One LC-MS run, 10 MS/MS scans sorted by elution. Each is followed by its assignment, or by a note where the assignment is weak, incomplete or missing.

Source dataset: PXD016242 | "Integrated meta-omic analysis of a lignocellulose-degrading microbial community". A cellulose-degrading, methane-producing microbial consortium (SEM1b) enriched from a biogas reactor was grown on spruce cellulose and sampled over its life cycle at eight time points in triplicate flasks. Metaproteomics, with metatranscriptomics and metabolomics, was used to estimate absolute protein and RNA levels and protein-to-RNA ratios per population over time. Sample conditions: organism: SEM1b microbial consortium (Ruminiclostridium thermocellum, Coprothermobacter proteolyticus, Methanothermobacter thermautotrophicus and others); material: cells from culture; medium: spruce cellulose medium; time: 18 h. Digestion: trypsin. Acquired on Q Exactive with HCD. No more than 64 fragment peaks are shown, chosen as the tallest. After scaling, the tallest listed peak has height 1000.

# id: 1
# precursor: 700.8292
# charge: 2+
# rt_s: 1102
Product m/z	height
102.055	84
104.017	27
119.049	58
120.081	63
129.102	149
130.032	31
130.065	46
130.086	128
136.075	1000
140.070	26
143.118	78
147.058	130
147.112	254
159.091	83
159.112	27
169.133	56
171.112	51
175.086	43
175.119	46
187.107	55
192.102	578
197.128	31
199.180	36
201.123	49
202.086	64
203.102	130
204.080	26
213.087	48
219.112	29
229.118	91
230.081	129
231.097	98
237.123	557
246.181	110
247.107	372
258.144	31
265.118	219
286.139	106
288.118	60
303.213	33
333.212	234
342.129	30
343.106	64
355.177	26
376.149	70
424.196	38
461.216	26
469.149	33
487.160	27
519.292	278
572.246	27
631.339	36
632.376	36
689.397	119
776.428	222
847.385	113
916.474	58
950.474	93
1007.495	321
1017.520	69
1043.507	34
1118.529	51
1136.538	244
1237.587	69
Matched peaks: [(147.112, "y1 +K"), (246.181, "y2 +V"), (333.212, "y3 +S"), (519.292, "y4 +W"), (632.376, "y5 +I"), (689.397, "y6 +G"), (776.428, "y7 +S"), (950.474, "y8 +C(pam)"), (1007.495, "y9 +G"), (1136.538, "y10 +E"), (1237.587, "y11 +T"), (265.118, "b2 +YT"), (129.102, "y1-H2O"), (130.086, "y1-NH3"), (1118.529, "y10-H2O"), (247.107, "b2-H2O"), (376.149, "b3-H2O"), (237.123, "a2"), (143.118, "int. GI-CO"), (159.112, "int. SV-CO"), (171.112, "int. GI"), (187.107, "int. SV"), (203.102, "int. TE-CO"), (213.087, "int. TE-H2O"), (231.097, "int. TE"), (258.144, "int. SGI"), (288.118, "int. TEG"), (102.055, "immonium E"), (136.075, "immonium Y"), (159.091, "immonium W")]
ID: YTEGC(pam)SGIWSVK (highly likely)
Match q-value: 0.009

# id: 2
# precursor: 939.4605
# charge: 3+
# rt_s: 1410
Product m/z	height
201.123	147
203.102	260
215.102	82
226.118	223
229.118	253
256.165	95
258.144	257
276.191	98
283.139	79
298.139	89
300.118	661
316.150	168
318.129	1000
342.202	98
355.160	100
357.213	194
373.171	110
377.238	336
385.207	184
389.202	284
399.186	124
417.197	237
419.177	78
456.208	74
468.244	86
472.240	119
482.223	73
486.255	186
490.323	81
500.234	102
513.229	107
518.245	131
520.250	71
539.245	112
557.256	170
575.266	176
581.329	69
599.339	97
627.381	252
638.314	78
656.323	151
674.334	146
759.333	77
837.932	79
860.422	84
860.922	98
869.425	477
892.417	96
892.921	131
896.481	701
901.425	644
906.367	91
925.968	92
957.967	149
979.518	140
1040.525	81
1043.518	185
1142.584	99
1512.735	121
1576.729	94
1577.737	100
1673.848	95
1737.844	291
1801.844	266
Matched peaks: nothing assigned
ID: none found

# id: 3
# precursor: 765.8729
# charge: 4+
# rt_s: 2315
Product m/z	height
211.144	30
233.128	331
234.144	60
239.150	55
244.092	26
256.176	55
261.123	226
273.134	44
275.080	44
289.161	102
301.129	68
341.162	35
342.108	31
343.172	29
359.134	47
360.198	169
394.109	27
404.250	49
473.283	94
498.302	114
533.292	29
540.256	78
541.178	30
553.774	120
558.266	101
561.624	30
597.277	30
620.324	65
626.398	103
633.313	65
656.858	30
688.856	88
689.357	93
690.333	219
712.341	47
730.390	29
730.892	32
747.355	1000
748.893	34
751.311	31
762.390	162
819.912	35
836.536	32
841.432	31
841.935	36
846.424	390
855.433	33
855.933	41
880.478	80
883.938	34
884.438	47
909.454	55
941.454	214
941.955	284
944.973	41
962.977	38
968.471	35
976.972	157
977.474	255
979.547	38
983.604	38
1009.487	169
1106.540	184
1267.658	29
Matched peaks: [(289.161, "y3 +GGR"), (360.198, "y4 +A"), (473.283, "y5 +I"), (633.313, "y6 +C(cam)"), (690.333, "y7 +G"), (747.355, "y8 +G"), (846.424, "y9 +V"), (1009.487, "y10 +Y"), (1106.540, "y11 +P"), (553.774, "y11 2+"), (256.176, "b2 +VR"), (498.302, "b4 +LE"), (626.398, "b5 +K"), (836.536, "b7 +PL"), (983.604, "b8 +F"), (688.856, "b11 2+ +M(ox)MD"), (762.390, "b12 2+ +F"), (855.433, "b13 2+ +W"), (883.938, "b14 2+ +G"), (941.454, "b15 2+ +D"), (976.972, "b16 2+ +A"), (343.172, "y4-NH3"), (239.150, "b2-NH3"), (211.144, "int. PL"), (233.128, "int. PY-CO"), (244.092, "int. GDA"), (261.123, "int. PY"), (275.080, "int. GGC(cam)"), (359.134, "int. WGD"), (394.109, "int. M(ox)MD"), (541.178, "int. FM(ox)MD"), (751.311, "int. PLFM(ox)MD"), (689.357, "b11 2+ iso1"), (855.933, "b13 2+ iso1"), (884.438, "b14 2+ iso1"), (941.955, "b15 2+ iso1"), (977.474, "b16 2+ iso1")]
ID: VRLEKPLFM(ox)MDFWGDAPYVGGC(cam)IAGGR picked at isotope +2 (about even); or VRLEKPLFMM(ox)DFWGDAPYVGGC(cam)IAGGR picked at isotope +2 (about even)
Same sequence; the site is what is uncertain.

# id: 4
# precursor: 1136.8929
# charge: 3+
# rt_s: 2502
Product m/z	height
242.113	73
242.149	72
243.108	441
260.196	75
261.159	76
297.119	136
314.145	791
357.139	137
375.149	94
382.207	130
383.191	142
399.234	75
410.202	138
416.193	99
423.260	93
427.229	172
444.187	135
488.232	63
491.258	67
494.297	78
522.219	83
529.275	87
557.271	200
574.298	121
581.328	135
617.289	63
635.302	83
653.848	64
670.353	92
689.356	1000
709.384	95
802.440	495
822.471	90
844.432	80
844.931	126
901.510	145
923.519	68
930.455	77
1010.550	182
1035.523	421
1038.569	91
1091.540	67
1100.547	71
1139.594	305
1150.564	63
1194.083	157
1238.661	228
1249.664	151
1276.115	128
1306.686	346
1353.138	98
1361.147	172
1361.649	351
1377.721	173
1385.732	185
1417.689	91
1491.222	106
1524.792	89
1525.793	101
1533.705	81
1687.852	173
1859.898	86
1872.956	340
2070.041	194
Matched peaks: [(491.258, "y5"), (689.356, "y7 +PT"), (802.440, "y8 +L"), (901.510, "y9 +V"), (1038.569, "y10 +H"), (1249.664, "y12 +PN"), (1306.686, "y13 +G"), (653.848, "y13 2+"), (1377.721, "y14 +A"), (1524.792, "y15 +F"), (1687.852, "y16 +Y"), (844.432, "y16 2+"), (1859.898, "y18 +GD"), (930.455, "y18 2+"), (2070.041, "y20 +PL"), (1035.523, "y20 2+"), (1150.564, "y22 2+ +TE"), (1194.083, "y23 2+ +S"), (1361.147, "y26 2+ +GNY"), (1417.689, "y27 2+ +L"), (1491.222, "y28 2+ +F"), (243.108, "b3 +NAG"), (314.145, "b4 +A"), (427.229, "b5 +I"), (574.298, "b6 +F"), (1091.540, "y21-NH3 2+"), (297.119, "b4-NH3"), (410.202, "b5-NH3"), (557.271, "b6-NH3"), (670.353, "b7-NH3"), (399.234, "a5"), (242.149, "int. GAI"), (261.159, "int. IF"), (383.191, "int. PLGD"), (844.931, "y16 2+ iso1"), (1361.649, "y26 2+ iso1"), (1525.793, "y15 iso1")]
ID: NAGAIFLGNYSTEPLGDYFAGPNHVLPTSGTAR picked at isotope +1 (almost certain)
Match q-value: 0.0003

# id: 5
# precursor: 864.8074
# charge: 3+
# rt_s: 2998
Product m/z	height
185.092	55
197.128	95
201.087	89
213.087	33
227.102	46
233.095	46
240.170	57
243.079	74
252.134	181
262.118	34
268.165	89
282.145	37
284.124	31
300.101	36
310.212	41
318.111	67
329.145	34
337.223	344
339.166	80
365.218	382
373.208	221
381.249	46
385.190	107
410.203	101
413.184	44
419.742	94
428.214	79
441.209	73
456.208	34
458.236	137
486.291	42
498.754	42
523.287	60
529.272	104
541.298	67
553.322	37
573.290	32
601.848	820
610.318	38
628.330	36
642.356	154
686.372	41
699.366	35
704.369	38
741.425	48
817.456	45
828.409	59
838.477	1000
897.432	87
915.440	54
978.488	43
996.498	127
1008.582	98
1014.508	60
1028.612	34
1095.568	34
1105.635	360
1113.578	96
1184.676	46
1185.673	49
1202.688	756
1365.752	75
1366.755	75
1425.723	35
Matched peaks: [(458.236, "y4"), (529.272, "y5 +A"), (642.356, "y6 +I"), (741.425, "y7 +V"), (838.477, "y8 +P"), (419.742, "y8 2+"), (1008.582, "y10 +GI"), (1105.635, "y11 +P"), (553.322, "y11 2+"), (1202.688, "y12 +P"), (601.848, "y12 2+"), (1365.752, "y13 +Y"), (201.087, "b2 +EA"), (428.214, "b5 +VGA"), (541.298, "b6 +I"), (628.330, "b7 +S"), (699.366, "b8 +A"), (828.409, "b9 +E"), (915.440, "b10 +S"), (1014.508, "b11 +V"), (1113.578, "b12 +V"), (441.209, "y4-NH3"), (1184.676, "y12-H2O"), (282.145, "b3-H2O"), (339.166, "b4-H2O"), (410.203, "b5-H2O"), (523.287, "b6-H2O"), (610.318, "b7-H2O"), (897.432, "b10-H2O"), (996.498, "b11-H2O"), (1095.568, "b12-H2O"), (197.128, "int. PV"), (252.134, "int. PPG"), (268.165, "int. PGI"), (284.124, "int. PGE"), (310.212, "int. IPV"), (365.218, "int. PPGI"), (381.249, "int. PVIA"), (1185.673, "y12-H2O iso1"), (1366.755, "y13 iso1")]
ID: EAVGAISAESVVLYPPGIPVIAPGER picked at isotope +1 (almost certain)
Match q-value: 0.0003

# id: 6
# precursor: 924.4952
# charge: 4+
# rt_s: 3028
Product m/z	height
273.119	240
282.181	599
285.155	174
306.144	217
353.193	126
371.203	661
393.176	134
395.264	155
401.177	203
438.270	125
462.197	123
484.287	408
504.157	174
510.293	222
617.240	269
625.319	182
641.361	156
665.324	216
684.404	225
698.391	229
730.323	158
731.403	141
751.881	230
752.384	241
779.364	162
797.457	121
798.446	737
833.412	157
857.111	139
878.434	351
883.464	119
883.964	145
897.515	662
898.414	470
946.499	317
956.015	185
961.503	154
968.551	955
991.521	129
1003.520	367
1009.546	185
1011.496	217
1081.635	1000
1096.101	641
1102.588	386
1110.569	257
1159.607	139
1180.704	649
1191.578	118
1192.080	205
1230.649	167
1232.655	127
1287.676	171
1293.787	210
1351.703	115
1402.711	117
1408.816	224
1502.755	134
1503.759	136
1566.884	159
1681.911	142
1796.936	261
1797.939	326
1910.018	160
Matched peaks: [(371.203, "y3 +HSK"), (484.287, "y4 +I"), (684.404, "y6 +SI"), (798.446, "y7 +N"), (897.515, "y8 +V"), (968.551, "y9 +A"), (1081.635, "y10 +L"), (1180.704, "y11 +V"), (1293.787, "y12 +I"), (1408.816, "y13 +D"), (1566.884, "y15 +SA"), (1681.911, "y16 +D"), (1796.936, "y17 +D"), (1910.018, "y18 +I"), (1096.101, "y21 2+ +PAI"), (306.144, "b3 +AAY"), (393.176, "b4 +S"), (665.324, "b7 +SGK"), (833.412, "b9 +PA"), (946.499, "b10 +I"), (1003.520, "b11 +G"), (1102.588, "b12 +V"), (1159.607, "b13 +G"), (1230.649, "b14 +A"), (1287.676, "b15 +G"), (1502.755, "b17 +NT"), (751.881, "b17 2+"), (353.193, "y3-H2O"), (462.197, "b5-H2O"), (883.464, "b20-H2O 2+"), (883.964, "b20-NH3 2+"), (1191.578, "b26-H2O 2+"), (1192.080, "b26-NH3 2+"), (273.119, "int. GNT"), (282.181, "int. PAI"), (285.155, "int. AVN"), (395.264, "int. PAII"), (438.270, "int. PAIGV"), (510.293, "int. PAIID"), (625.319, "int. PAIIDD"), (752.384, "b17 2+ iso1"), (1503.759, "b17 iso1"), (1797.939, "y17 iso1")]
ID: AAYSSGKPAIGVGAGNTPAIIDDSADIVLAVNSIIHSK picked at isotope +2 (highly likely)
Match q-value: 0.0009

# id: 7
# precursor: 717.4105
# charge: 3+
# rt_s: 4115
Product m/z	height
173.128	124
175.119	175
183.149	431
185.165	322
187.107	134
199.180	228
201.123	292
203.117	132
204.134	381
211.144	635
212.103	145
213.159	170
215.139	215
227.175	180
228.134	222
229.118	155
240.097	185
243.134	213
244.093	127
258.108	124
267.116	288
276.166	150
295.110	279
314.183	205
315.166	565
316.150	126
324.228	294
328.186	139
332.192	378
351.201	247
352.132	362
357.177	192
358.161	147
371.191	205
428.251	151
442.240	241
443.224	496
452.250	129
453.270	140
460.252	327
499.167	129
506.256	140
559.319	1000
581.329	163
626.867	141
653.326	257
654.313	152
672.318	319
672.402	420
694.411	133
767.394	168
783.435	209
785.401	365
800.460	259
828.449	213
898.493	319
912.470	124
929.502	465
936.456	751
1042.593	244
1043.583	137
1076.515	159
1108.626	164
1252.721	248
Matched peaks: [(204.134, "y2 +GK"), (332.192, "y3 +Q"), (460.252, "y4 +Q"), (559.319, "y5 +V"), (672.402, "y6 +I"), (800.460, "y7 +Q"), (929.502, "y8 +E"), (1042.593, "y9 +L"), (1252.721, "y11 +PL"), (626.867, "y11 2+"), (201.123, "b2 +IS"), (315.166, "b3 +N"), (428.251, "b4 +I"), (672.318, "b6 +Q(deam)D"), (785.401, "b7 +I"), (898.493, "b8 +L"), (1108.626, "b10 +PL"), (187.107, "y2-NH3"), (314.183, "y3-H2O"), (442.240, "y4-H2O"), (443.224, "y4-NH3"), (783.435, "y7-NH3"), (912.470, "y8-NH3"), (654.313, "b6-H2O"), (767.394, "b7-H2O"), (173.128, "a2"), (183.149, "int. LP-CO"), (185.165, "int. IV-CO"), (199.180, "int. IL-CO"), (211.144, "int. LP"), (213.159, "int. IV"), (215.139, "int. IQ(deam)-CO"), (227.175, "int. IL"), (228.134, "int. NI"), (229.118, "int. DI"), (240.097, "int. EQ-H2O"), (243.134, "int. IQ(deam)"), (258.108, "int. EQ"), (324.228, "int. ILP"), (357.177, "int. NIQ(deam)"), (358.161, "int. IQ(deam)D"), (371.191, "int. LEQ"), (453.270, "int. PLLE"), (581.329, "int. PLLEQ"), (694.411, "int. PLLEQI")]
ID: ISNIQ(deam)DILPLLEQIVQQGK (more likely than not); or ISN(deam)IQDILPLLEQIVQQGK (less likely)
Same sequence; the site is what is uncertain.

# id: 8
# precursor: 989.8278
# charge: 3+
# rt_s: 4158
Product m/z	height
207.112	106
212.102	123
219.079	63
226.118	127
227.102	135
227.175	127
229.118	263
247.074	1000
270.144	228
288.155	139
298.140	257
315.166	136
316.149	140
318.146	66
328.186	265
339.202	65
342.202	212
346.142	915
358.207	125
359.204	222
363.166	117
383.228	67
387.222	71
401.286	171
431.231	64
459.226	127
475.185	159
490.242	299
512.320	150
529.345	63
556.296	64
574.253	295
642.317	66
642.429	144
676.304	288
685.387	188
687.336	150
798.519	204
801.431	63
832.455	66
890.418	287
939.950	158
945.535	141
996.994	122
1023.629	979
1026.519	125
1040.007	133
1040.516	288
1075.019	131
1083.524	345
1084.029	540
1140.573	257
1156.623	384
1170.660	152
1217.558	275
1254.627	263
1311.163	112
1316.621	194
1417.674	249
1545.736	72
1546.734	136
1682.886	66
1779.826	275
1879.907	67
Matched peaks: [(359.204, "y3 +PSR"), (490.242, "y4 +M"), (676.304, "y6 +GE"), (1217.558, "y11"), (1316.621, "y12 +V"), (1417.674, "y13 +T"), (1545.736, "y14 +Q"), (1779.826, "y16 +SF"), (890.418, "y16 2+"), (939.950, "y17 2+ +V"), (1040.007, "y19 2+ +SL"), (1083.524, "y20 2+ +S"), (247.074, "b2 +MD"), (346.142, "b3 +V"), (459.226, "b4 +L"), (574.253, "b5 +D"), (687.336, "b6 +L"), (1075.019, "y20-NH3 2+"), (219.079, "a2"), (318.146, "a3"), (431.231, "a4"), (227.175, "int. LL"), (229.118, "int. LD"), (270.144, "int. LSS-H2O"), (288.155, "int. LSS"), (315.166, "int. TVN"), (328.186, "int. DVL"), (342.202, "int. LDL"), (363.166, "int. SFQ"), (387.222, "int. SSLV"), (1040.516, "y19 2+ iso1"), (1084.029, "y20 2+ iso1"), (1546.734, "y14 iso1")]
ID: MDVLDLLSSLVSFQTVNDPSKGEMPSR picked at isotope +2 (almost certain)
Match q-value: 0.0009

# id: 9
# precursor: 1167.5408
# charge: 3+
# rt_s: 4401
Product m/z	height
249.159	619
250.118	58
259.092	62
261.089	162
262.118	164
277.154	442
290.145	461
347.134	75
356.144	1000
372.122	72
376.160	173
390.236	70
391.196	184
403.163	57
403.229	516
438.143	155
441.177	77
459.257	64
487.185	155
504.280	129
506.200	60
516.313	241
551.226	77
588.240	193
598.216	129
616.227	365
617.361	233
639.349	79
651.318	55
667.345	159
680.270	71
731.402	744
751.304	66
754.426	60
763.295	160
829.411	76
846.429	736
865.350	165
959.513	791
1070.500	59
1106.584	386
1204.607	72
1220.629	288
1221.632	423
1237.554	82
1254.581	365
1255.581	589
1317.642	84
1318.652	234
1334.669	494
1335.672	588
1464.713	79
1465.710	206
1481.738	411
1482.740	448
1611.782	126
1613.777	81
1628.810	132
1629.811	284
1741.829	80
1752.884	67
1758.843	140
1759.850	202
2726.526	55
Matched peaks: [(290.145, "y2 +DR"), (403.229, "y3 +L"), (516.313, "y4 +L"), (617.361, "y5 +T"), (731.402, "y6 +N"), (846.429, "y7 +D"), (959.513, "y8 +I"), (1106.584, "y9 +F"), (1220.629, "y10 +N"), (1334.669, "y11 +N"), (1481.738, "y12 +F"), (1628.810, "y13 +F"), (277.154, "b2 +YI"), (390.236, "b3 +I"), (504.280, "b4 +N"), (667.345, "b5 +Y"), (1254.581, "b10"), (829.411, "y7-NH3"), (1317.642, "y11-NH3"), (1464.713, "y12-NH3"), (1611.782, "y13-NH3"), (1237.554, "b10-NH3"), (249.159, "a2"), (639.349, "a5"), (259.092, "int. EE"), (261.089, "int. EM"), (262.118, "int. FN"), (356.144, "int. PEE"), (376.160, "int. FNN"), (391.196, "int. INY"), (403.163, "int. C(cam)LE"), (438.143, "int. NYC(cam)"), (487.185, "int. PEEM"), (551.226, "int. INYC(cam)"), (616.227, "int. PEEME"), (763.295, "int. PEEMEF"), (1221.632, "y10 iso1"), (1255.581, "b10 iso1"), (1318.652, "y11-NH3 iso1"), (1335.672, "y11 iso1"), (1465.710, "y12-NH3 iso1"), (1482.740, "y12 iso1"), (1629.811, "y13 iso1")]
ID: YIINYC(cam)LENAPEEMEFFNNFIDNTLLDR picked at isotope +3 (highly likely)
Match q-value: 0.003

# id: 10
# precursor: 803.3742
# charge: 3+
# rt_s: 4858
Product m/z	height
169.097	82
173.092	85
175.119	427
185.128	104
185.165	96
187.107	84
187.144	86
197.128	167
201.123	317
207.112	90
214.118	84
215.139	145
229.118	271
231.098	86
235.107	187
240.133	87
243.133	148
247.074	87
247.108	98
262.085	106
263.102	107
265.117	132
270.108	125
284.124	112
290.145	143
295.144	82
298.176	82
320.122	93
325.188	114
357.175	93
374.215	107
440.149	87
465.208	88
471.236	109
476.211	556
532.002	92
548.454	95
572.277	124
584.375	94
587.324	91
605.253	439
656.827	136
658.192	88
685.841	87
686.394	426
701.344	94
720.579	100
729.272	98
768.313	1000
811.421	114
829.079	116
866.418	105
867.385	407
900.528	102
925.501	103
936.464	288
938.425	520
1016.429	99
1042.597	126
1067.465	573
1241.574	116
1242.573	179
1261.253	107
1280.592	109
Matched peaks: [(175.119, "y1 +R"), (290.145, "y2 +D"), (476.211, "y4 +GE"), (605.253, "y5 +E"), (768.313, "y6 +Y"), (867.385, "y7 +V"), (938.425, "y8 +A"), (1067.465, "y9 +E"), (1280.592, "y12 +GGV"), (235.107, "b2 +YA"), (471.236, "b4 +HV"), (572.277, "b5 +T"), (866.418, "b7 +FF"), (1241.574, "b11"), (701.344, "b6-H2O"), (207.112, "a2"), (201.123, "int. VT"), (214.118, "int. GGV"), (229.118, "int. VE"), (295.144, "int. FF"), (357.175, "int. GVEA"), (1242.573, "b11 iso1")]
ID: YAHVTFFFNGGVEAVYEGEDR picked at isotope +1 (highly likely)
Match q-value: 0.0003